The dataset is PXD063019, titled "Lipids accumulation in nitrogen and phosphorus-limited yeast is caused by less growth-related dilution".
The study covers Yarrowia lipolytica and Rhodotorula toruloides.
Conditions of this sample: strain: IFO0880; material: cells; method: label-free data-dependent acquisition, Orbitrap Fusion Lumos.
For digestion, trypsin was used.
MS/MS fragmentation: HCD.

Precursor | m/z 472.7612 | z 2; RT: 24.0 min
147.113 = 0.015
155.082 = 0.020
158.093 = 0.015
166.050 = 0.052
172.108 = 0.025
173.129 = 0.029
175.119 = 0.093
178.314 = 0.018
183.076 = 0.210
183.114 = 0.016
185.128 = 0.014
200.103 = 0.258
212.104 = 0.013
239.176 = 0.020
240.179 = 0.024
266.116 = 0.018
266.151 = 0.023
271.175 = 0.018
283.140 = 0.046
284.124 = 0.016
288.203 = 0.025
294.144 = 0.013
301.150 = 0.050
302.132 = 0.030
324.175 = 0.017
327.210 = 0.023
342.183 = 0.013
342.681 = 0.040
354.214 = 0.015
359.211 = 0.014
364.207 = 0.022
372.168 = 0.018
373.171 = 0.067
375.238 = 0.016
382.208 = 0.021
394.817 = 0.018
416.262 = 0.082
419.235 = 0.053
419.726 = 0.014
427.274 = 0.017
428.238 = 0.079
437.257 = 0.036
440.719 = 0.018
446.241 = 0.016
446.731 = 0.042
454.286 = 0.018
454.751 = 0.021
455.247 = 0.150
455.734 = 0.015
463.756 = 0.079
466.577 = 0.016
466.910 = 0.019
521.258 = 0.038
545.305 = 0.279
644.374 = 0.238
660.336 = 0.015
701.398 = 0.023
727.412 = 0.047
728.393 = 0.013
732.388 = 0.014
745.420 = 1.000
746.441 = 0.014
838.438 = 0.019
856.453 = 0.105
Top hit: AQTVEQLR
Match probability: 99%
Calculated mass: 943.5087 Da
Bond coverage: 6 of 7
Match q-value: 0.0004
Precursor neutral mass: 943.508 Da
Marked peaks: y1 175.119, y2 288.203, y3 416.262, y4 545.305, y5 644.374, y6 745.420, b2 200.103, b3 301.150, y1-NH3 158.093, y2-NH3 271.175, y6-H2O 727.412, y6-NH3 728.393, y6-H2O++ 364.207, y7-NH3 856.453, y7-H2O++ 428.238, b2-NH3 183.076, b3-H2O 283.140, b3-NH3 284.124, b4-H2O 382.208, a2 172.108, precursor-H2O++ 463.756